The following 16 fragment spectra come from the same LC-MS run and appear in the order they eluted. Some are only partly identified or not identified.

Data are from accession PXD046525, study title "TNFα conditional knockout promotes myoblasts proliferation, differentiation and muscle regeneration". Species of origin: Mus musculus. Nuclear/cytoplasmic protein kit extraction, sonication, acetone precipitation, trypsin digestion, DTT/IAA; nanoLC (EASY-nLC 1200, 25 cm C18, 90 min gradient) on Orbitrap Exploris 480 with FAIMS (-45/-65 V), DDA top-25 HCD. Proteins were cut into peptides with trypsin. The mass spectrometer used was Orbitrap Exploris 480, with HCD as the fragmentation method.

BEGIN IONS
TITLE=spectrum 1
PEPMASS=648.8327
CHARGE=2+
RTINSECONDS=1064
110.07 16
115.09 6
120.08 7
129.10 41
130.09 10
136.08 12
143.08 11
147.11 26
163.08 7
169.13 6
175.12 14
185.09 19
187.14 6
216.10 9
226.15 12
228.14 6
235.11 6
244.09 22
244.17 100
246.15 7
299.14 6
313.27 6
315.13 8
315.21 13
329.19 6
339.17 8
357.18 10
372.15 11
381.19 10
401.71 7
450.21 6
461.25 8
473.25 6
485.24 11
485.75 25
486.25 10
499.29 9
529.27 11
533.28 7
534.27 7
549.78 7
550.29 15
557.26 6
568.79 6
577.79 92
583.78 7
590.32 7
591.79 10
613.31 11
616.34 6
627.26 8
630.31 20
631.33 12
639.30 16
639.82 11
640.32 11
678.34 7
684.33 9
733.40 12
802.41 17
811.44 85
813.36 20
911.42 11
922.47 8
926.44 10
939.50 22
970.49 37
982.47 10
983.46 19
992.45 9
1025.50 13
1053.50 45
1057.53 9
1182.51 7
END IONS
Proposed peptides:
* AAPSPAPAEPAAPK with a sodium ion in place of a proton (+21.982 Da) (unlocalised) (good)
Protein's organism: Mus musculus
Peak annotations:
115.09	a2
129.10	y1-H2O
130.09	y1-NH3
143.08	b2
147.11	y1
185.09	int. PS
226.15	y2-H2O
244.17	y2
315.21	y3
401.71	y8²⁺
485.75	y10²⁺
529.27	y11²⁺
568.79	y12-H2O²⁺
577.79	y12²⁺
613.31	y13²⁺
640.32	precursor-NH3²⁺
802.41	y8
911.42	b10
970.49	y10
982.47	b11
1025.50	a12
1053.50	b12
1057.53	y11

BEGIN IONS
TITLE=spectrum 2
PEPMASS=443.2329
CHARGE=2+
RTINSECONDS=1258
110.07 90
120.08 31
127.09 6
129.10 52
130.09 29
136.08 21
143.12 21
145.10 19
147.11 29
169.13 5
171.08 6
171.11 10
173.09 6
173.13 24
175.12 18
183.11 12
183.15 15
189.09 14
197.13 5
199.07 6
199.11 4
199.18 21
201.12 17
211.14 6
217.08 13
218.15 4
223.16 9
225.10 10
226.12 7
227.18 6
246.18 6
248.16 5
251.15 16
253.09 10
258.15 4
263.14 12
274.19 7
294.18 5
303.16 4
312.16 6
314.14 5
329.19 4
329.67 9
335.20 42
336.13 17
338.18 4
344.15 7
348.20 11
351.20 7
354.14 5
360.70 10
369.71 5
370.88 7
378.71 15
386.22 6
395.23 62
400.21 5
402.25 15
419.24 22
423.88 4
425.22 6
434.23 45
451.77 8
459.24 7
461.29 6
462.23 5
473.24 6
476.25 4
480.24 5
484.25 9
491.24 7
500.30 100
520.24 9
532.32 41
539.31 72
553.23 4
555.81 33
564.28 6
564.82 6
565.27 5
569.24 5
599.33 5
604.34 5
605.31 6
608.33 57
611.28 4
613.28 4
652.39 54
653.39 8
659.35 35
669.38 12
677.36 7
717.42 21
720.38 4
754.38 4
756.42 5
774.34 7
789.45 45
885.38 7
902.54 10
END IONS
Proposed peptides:
* ESHLRPF (firm)
Backbone bonds with an ion: 6 of 6; Protein's organism: Mus musculus; Specificity: one end was not made by the enzyme
Peak annotations:
110.07	imm H
120.08	imm F
189.09	a2
199.07	b2-H2O
217.08	b2
263.14	y2
303.16	b5-H2O²⁺
335.20	y5²⁺
336.13	b3-H2O
338.18	int. SHL
354.14	b3
360.70	b6²⁺
369.71	y6-H2O²⁺
378.71	y6²⁺
419.24	y3
434.23	precursor-H2O²⁺
532.32	y4
605.31	b5-H2O
669.38	y5
720.38	b6
756.42	y6

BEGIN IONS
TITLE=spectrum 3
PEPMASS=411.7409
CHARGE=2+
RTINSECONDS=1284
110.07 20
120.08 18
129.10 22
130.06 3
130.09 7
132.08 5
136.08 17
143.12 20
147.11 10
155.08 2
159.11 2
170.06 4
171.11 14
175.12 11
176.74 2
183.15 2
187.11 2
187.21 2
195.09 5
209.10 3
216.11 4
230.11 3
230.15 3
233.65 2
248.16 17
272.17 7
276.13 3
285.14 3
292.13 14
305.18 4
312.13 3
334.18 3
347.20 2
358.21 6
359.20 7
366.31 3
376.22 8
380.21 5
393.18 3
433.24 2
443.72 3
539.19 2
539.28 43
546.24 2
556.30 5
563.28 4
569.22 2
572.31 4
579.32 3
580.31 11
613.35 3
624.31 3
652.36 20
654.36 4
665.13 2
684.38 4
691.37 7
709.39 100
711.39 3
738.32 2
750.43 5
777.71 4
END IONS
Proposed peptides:
* LGIYQTK (firm)
Backbone bonds with an ion: 6 of 6; Protein's organism: Mus musculus; Specificity: one end was not made by the enzyme
Peak annotations:
129.10	y1-H2O
130.09	y1-NH3
136.08	imm Y
143.12	a2
147.11	y1
171.11	b2
230.11	int. QT
230.15	y2-H2O
248.16	y2
292.13	int. YQ
334.18	int. GIY
358.21	y3-H2O
359.20	y3-NH3
376.22	y3
393.18	int. YQT
539.28	y4
652.36	y5
691.37	y6-H2O
709.39	y6

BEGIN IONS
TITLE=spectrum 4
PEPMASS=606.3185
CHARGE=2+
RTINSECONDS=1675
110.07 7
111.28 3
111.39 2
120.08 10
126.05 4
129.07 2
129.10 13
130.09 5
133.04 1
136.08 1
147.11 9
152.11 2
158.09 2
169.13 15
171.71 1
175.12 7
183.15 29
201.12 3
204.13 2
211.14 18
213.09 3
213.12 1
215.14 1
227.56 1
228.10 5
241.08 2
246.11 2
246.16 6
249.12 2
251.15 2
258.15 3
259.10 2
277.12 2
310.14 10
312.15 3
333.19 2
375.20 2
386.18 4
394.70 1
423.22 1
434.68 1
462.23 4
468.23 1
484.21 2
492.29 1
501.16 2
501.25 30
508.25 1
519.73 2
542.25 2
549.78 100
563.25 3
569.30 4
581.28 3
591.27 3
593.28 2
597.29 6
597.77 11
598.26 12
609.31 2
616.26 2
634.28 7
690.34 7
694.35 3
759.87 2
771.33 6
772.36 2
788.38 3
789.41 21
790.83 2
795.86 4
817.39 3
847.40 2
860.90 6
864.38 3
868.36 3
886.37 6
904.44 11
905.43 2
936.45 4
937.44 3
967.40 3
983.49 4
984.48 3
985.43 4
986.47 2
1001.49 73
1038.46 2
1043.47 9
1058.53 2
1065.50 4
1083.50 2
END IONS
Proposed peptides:
* LPPN[Deamidated]VVEESAR (firm)
Backbone bonds with an ion: 10 of 10; Protein's organism: Bos taurus
Peak annotations:
158.09	y1-NH3
175.12	y1
183.15	a2
211.14	b2
213.09	int. PN[Deamidated]
246.16	y2
310.14	int. PPN[Deamidated]
312.15	int. PN[Deamidated]V
333.19	y3
423.22	b4
462.23	y4
501.25	y9²⁺
549.78	y10²⁺
591.27	y5
690.34	y6
789.41	y7
904.44	y8
983.49	y9-H2O
984.48	y9-NH3
1001.49	y9

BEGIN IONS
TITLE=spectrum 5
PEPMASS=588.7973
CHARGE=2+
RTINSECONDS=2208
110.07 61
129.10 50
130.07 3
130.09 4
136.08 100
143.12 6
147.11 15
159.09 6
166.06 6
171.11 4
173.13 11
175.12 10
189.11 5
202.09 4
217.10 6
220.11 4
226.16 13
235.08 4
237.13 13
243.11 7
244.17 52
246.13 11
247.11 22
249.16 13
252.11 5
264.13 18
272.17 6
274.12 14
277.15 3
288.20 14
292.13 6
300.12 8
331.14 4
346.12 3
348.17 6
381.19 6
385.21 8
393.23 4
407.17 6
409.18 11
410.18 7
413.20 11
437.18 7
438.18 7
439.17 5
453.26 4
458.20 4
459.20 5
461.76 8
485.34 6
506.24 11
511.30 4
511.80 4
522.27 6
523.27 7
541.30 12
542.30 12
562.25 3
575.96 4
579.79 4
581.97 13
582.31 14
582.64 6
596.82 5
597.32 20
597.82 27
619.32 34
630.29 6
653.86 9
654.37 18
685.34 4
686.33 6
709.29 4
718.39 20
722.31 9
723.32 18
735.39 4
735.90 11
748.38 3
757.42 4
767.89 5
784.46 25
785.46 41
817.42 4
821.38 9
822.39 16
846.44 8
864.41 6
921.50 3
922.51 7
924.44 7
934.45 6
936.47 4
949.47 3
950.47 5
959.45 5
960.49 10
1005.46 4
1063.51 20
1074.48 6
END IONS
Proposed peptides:
* ICNQVLVCER (good)
Backbone bonds with an ion: 8 of 9; Protein's organism: Mus musculus
Peak annotations:
175.12	y1
189.11	a2
217.10	b2
331.14	b3
407.17	y3
459.20	b4
506.24	y4
579.79	precursor-H2O²⁺
619.32	y5
718.39	y6
846.44	y7
960.49	y8
1063.51	y9

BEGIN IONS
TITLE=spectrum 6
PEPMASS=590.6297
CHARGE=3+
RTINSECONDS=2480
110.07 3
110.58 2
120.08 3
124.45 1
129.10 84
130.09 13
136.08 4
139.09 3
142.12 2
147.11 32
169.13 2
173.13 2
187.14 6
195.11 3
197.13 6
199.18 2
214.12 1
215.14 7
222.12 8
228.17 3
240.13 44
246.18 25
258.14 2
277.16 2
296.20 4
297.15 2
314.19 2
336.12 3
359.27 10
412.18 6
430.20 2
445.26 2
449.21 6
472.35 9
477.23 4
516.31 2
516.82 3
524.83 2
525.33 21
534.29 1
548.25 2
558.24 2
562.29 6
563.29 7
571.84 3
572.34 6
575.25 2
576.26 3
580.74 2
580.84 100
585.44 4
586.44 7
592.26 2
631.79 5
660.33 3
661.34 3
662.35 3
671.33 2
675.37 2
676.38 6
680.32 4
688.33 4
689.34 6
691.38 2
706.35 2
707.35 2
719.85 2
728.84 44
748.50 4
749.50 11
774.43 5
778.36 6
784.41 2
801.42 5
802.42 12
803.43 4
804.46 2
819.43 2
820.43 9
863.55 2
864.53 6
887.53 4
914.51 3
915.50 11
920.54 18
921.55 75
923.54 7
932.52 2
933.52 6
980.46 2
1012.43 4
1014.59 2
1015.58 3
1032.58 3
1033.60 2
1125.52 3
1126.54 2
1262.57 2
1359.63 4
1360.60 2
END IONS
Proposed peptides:
* ITVPPHLAYGEN[Deamidated]GTGDK (firm)
Backbone bonds with an ion: 9 of 16; Protein's organism: Mus musculus
Peak annotations:
110.07	imm H
129.10	y1-H2O
130.09	y1-NH3
136.08	imm Y
147.11	y1
187.14	a2
197.13	b2-H2O
215.14	b2
296.20	b3-H2O
314.19	b6-H2O²⁺
477.23	y5
592.26	y6
631.79	y12²⁺
680.32	y13²⁺
719.85	y14-H2O²⁺
728.84	y14²⁺
778.36	y15²⁺
1012.43	y10
1125.52	y11
1262.57	y12
1359.63	y13

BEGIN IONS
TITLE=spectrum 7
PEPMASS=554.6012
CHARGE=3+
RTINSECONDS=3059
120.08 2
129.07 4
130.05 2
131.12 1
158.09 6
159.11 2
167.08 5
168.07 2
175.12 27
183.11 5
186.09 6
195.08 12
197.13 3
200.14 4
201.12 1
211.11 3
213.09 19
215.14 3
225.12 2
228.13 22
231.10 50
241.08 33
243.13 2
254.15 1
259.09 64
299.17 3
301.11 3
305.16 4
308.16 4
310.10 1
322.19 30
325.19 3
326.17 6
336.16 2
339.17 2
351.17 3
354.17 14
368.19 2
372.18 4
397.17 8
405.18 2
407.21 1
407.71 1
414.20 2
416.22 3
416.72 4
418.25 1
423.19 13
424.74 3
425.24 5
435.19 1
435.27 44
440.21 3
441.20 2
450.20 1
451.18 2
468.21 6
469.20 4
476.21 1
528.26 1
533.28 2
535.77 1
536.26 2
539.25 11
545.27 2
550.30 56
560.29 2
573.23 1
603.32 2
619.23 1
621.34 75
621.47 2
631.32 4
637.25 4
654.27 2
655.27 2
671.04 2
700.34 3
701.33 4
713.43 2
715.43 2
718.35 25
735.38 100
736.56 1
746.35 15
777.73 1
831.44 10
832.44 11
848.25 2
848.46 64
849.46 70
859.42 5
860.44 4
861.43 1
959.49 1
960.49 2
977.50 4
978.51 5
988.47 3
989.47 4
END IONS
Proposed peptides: unidentified

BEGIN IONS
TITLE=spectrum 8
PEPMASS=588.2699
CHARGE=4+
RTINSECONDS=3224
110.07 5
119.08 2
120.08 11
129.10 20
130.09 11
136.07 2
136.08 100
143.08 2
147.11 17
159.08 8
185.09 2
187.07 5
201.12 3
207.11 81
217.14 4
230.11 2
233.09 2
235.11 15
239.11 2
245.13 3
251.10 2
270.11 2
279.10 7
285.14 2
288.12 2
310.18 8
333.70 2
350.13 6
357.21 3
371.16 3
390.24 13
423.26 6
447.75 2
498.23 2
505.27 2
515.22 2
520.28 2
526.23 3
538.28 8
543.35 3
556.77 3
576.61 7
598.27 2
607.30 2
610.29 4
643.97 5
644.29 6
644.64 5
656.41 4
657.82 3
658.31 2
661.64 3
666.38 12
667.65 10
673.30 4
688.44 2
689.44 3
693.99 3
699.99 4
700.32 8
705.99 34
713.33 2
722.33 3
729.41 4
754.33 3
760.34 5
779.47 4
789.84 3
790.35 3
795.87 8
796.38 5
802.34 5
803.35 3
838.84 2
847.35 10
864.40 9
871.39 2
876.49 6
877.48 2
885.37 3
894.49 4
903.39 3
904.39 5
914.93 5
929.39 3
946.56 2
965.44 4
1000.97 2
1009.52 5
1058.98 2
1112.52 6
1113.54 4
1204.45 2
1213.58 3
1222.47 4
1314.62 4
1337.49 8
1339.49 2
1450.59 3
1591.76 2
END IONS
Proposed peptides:
* AYDATTHFETTCDDIKDIYK (firm)
Backbone bonds with an ion: 18 of 19; Protein's organism: Mus musculus
Peak annotations:
110.07	imm H
120.08	imm F
129.10	y1-H2O
130.09	y1-NH3
136.08	imm Y
147.11	y1
159.08	int. DA-CO
187.07	int. DA
207.11	a2
235.11	b2
239.11	int. TH
251.10	int. YD-CO
270.11	int. DAT-H2O
279.10	int. YD
285.14	int. HF
288.12	int. DAT
310.18	y2
333.70	y5²⁺
350.13	b3
357.21	int. DIK
390.24	y6²⁺
423.26	y3
447.75	y7²⁺
505.27	y8²⁺
515.22	int. THFE
520.28	y4-H2O
538.28	y4
556.77	y9²⁺
576.61	y14³⁺
607.30	y10²⁺
610.29	y15³⁺
643.97	y16³⁺
657.82	y11²⁺
666.38	y5
667.65	y17³⁺
705.99	y18³⁺
713.33	y12-H2O²⁺
722.33	y12²⁺
760.34	b7
779.47	y6
795.87	y13²⁺
864.40	y14²⁺
876.49	y7-H2O
877.48	y7-NH3
894.49	y7
914.93	y15²⁺
965.44	y16²⁺
1000.97	y17²⁺
1009.52	y8
1112.52	y9
1213.58	y10
1314.62	y11

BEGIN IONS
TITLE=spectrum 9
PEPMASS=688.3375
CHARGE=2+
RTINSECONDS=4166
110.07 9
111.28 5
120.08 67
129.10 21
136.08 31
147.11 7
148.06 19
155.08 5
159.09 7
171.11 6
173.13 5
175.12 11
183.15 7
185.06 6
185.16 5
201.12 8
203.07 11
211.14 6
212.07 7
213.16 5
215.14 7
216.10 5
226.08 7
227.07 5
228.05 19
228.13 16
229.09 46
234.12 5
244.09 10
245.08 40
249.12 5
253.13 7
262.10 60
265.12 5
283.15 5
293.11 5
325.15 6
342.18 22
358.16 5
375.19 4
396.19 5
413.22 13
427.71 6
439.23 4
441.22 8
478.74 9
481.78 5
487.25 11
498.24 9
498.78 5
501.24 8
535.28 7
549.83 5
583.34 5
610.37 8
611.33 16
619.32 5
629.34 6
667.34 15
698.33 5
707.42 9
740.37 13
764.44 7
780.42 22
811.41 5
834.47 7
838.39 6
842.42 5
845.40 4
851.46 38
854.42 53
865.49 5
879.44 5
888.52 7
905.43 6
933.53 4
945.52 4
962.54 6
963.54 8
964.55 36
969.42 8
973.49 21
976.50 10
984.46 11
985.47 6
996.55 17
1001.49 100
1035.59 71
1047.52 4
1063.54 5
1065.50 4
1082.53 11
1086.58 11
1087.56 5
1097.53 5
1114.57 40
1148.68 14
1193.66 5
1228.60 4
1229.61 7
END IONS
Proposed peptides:
* GVFHGIENFINE (firm)
Backbone bonds with an ion: 8 of 11; Protein's organism: Mus musculus; Specificity: one end was not made by the enzyme
Peak annotations:
110.07	imm H
120.08	imm F
129.10	a2
148.06	y1
244.09	y2-H2O
245.08	y2-NH3
262.10	y2
358.16	y3-NH3
427.71	b8²⁺
441.22	b4
498.24	b5
501.24	b9²⁺
611.33	b6
740.37	b7
854.42	b8
973.49	a9
984.46	b9-NH3
1001.49	b9
1086.58	a10
1097.53	b10-NH3
1114.57	b10
1228.60	b11

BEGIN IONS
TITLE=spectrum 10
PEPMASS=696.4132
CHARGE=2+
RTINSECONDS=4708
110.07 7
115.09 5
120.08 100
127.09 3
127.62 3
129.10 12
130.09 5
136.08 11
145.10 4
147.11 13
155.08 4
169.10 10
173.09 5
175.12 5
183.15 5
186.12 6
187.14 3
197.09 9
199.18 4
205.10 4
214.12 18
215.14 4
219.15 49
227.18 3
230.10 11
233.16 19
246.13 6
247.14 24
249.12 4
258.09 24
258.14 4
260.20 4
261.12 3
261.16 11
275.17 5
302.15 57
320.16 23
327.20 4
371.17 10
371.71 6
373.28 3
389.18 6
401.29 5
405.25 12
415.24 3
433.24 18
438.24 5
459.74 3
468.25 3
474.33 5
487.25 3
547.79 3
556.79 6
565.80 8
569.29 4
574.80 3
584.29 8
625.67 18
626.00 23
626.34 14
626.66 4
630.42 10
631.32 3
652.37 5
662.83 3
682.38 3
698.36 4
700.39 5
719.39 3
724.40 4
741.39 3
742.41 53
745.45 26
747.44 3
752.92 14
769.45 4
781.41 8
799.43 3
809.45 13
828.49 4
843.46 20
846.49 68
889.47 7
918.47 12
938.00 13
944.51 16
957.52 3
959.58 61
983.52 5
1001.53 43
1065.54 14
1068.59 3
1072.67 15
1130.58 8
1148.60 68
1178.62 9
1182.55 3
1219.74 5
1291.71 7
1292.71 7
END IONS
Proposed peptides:
* ATFIITN[Deamidated]GVTLLK (firm)
Backbone bonds with an ion: 10 of 12; Protein's organism: Mus musculus
Peak annotations:
120.08	imm F
129.10	y1-H2O
130.09	y1-NH3
145.10	a2
147.11	y1
155.08	b2-H2O
173.09	b2
260.20	y2
302.15	b3-H2O
320.16	b3
373.28	y3
405.25	a4
415.24	b4-H2O
433.24	b4
474.33	y4
630.42	y6
745.45	y7
828.49	y8-H2O
846.49	y8
959.58	y9
1001.53	b10-H2O
1072.67	y10
1219.74	y11

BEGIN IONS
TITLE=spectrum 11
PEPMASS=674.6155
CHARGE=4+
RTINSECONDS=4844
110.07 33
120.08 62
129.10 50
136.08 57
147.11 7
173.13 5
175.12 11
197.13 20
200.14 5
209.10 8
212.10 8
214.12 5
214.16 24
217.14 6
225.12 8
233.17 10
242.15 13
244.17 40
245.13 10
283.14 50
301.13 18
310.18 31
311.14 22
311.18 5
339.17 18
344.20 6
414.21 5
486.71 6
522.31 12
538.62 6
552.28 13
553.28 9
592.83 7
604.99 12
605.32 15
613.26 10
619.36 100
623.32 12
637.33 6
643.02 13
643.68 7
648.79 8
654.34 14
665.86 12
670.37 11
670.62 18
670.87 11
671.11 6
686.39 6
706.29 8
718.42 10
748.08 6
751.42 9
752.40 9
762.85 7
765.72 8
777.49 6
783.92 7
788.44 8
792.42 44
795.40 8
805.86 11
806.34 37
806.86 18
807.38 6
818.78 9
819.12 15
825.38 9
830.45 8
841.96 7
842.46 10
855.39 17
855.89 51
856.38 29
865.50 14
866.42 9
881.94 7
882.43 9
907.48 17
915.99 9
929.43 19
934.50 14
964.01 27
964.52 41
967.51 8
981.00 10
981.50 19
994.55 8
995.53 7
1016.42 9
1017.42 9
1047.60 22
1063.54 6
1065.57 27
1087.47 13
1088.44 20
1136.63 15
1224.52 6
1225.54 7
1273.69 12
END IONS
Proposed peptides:
* QLNVN[Deamidated]AKPFVPNVHAAEFVPSFLR (tentative)
* QLN[Deamidated]VNAKPFVPNVHAAEFVPSFLR (speculative)
Protein's organism: Mus musculus
Peak annotations (first sequence):
110.07	imm H
120.08	imm F
175.12	y1
214.16	a2
225.12	b2-NH3
242.15	b2
310.18	y5²⁺
339.17	b3-NH3
344.20	int. PFV
522.31	y4
552.28	b5-H2O
619.36	y5
623.32	b6-H2O
637.33	y11²⁺
643.02	y17³⁺
670.37	precursor-NH3⁴⁺
670.62	precursor-NH3⁴⁺ iso1
670.87	precursor-NH3⁴⁺ iso2
718.42	y6
751.42	b7-H2O
752.40	b7-NH3
783.92	y14-NH3²⁺
792.42	y14²⁺
818.78	y22³⁺
819.12	y22³⁺ iso1
841.96	y15²⁺
842.46	b16-H2O²⁺
865.50	y7
907.48	b17-NH3²⁺
915.99	b17²⁺
964.01	y17²⁺
964.52	y17²⁺ iso1
981.00	b18-NH3²⁺
981.50	b18-NH3²⁺ iso1
994.55	y8
995.53	b9-H2O
1065.57	y9
1136.63	y10
1273.69	y11

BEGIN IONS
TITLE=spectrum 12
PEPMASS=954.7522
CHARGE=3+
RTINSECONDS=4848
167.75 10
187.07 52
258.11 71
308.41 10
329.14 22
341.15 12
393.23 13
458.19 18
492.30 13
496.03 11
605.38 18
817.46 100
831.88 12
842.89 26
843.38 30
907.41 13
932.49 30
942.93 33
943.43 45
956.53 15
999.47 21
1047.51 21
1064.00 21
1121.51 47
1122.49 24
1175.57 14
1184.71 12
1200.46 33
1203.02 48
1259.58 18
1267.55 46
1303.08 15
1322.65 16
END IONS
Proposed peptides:
* DAAAEYDELAEPQDFQDDPDIVAFR, carrying a sodium ion in place of a proton (+21.982 Da) at an undetermined site (good)
Protein's organism: Mus musculus
Peak annotations:
187.07	b2
258.11	b3
329.14	b4
341.15	int. PQD
393.23	y3
458.19	b5
492.30	y4
605.38	y5
817.46	y7
831.88	y14²⁺
907.41	y15²⁺
932.49	y8
942.93	y16²⁺
943.43	y16²⁺ iso1
999.47	y17²⁺
1047.51	y9
1064.00	y18²⁺
1121.51	y19²⁺
1175.57	y10
1200.46	b11
1203.02	y20²⁺
1267.55	y21²⁺
1303.08	y22²⁺
1322.65	y11

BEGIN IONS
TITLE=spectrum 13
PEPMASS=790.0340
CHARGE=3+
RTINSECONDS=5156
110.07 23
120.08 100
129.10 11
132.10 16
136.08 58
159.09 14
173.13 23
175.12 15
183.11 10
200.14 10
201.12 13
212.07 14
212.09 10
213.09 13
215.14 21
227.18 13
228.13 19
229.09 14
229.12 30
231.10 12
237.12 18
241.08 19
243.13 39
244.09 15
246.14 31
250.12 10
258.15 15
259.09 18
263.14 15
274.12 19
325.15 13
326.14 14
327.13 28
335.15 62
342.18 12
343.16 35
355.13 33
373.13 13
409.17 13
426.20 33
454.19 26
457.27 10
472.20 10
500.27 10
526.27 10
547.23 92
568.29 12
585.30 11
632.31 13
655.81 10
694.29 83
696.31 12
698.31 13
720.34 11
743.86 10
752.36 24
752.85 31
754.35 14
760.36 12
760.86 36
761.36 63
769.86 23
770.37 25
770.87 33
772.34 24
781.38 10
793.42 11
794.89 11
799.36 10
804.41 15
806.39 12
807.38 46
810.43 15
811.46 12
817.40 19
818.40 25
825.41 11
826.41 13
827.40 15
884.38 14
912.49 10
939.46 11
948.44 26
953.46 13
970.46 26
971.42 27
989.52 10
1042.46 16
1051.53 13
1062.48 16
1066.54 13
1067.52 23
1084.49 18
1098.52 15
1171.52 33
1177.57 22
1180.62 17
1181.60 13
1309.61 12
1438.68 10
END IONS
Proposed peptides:
* SLGIENPVC[Carbamidomethyl]QVSNYLFPDC[Carbamidomethyl]R (good)
Backbone bonds with an ion: 13 of 19; Protein's organism: Mus musculus
Peak annotations:
120.08	imm F
136.08	imm Y
173.13	a2
175.12	y1
183.11	b2-H2O
201.12	b2
258.15	b3
274.12	y4²⁺
335.15	y2
500.27	b5
547.23	y4
694.29	y5
793.42	b8-NH3
807.38	y6
810.43	b8
970.46	b9
1084.49	y8
1098.52	b10
1171.52	y9

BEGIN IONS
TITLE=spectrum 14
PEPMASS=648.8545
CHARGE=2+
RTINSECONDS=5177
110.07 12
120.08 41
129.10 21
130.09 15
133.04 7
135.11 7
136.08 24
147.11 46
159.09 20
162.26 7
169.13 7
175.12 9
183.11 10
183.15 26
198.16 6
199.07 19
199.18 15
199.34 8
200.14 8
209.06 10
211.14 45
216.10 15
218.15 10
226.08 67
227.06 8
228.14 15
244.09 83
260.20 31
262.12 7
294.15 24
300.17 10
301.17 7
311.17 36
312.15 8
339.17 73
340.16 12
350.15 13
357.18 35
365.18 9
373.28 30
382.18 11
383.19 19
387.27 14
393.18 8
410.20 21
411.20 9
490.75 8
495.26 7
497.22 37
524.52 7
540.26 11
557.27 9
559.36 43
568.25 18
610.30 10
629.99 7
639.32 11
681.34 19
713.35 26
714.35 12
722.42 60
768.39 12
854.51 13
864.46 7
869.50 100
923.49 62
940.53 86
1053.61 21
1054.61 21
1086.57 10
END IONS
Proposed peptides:
* ENLAFYWILK (firm)
Backbone bonds with an ion: 8 of 9; Protein's organism: Mus musculus; Specificity: one end was not made by the enzyme
Peak annotations:
120.08	imm F
129.10	y1-H2O
130.09	y1-NH3
136.08	imm Y
147.11	y1
159.09	imm W
200.14	int. NL-CO
216.10	a2
226.08	b2-H2O
227.06	b2-NH3
228.14	int. NL
244.09	b2
260.20	y2
300.17	int. WI
339.17	b3-H2O
350.15	int. YW
357.18	b3
373.28	y3
382.18	int. AFY
410.20	b4-H2O
495.26	int. LAFY
497.22	int. FYW
557.27	b5-H2O
559.36	y4
568.25	int. AFYW
610.30	int. FYWI
722.42	y5
869.50	y6
923.49	y7-NH3
940.53	y7
1053.61	y8
1054.61	y8 iso1

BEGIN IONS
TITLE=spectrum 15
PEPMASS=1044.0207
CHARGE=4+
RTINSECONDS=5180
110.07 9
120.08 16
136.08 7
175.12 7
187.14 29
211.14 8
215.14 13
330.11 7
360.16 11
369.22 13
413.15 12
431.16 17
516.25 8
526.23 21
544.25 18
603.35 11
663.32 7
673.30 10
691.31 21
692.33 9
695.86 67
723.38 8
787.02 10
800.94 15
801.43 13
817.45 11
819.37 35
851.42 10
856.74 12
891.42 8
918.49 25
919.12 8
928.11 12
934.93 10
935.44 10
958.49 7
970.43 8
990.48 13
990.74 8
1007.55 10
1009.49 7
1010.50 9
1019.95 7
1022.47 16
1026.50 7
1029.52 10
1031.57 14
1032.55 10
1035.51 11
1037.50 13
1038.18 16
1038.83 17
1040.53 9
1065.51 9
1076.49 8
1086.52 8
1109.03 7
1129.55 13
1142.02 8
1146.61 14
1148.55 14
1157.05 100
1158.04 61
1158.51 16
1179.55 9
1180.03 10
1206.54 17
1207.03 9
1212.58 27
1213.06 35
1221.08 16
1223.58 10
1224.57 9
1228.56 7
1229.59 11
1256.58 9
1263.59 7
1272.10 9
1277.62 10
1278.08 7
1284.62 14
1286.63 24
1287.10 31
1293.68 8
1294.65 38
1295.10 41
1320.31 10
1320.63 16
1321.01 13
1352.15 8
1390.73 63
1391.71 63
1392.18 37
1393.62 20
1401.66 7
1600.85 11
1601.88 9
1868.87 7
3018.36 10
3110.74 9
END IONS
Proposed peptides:
* TLPVQQKPDC[Carbamidomethyl]RPYWEKDDPSMPLPFDLTDVVSELR picked at isotope +1 (good)
Backbone bonds with an ion: 14 of 34; Protein's organism: Mus musculus
Peak annotations:
120.08	imm F
136.08	imm Y
175.12	y1
187.14	a2
215.14	b2
360.16	int. PFD
431.16	int. DPSM
603.35	y5
695.86	y12²⁺
800.94	y14²⁺
817.45	y7
819.37	int. PYWEKD
918.49	y8
928.11	b23³⁺
958.49	y17²⁺
1007.55	b9
1009.49	b25³⁺
1031.57	y9
1146.61	y10
1212.58	b20-NH3²⁺
1221.08	b20²⁺
1223.58	b31³⁺
1277.62	b21-H2O²⁺
1278.08	b21-NH3²⁺
1286.63	b21²⁺
1293.68	y11
1390.73	y12
1600.85	y14

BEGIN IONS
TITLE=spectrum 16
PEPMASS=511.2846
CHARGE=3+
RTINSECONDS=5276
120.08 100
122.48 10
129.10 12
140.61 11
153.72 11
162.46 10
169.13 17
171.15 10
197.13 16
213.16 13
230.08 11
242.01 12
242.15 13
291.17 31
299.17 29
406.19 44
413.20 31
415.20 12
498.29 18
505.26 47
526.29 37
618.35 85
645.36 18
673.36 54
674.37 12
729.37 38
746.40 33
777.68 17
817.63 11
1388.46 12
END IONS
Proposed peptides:
* PVTDLFLQLVDSGK (firm)
Backbone bonds with an ion: 9 of 13; Protein's organism: Mus musculus
Peak annotations:
120.08	imm F
129.10	y1-H2O
169.13	a2
197.13	b2
213.16	int. LV
242.15	int. LQ
291.17	y3
406.19	y4
413.20	b4
498.29	a5
505.26	y5
526.29	b5
618.35	y6
645.36	a6
673.36	b6
729.37	y7-NH3
746.40	y7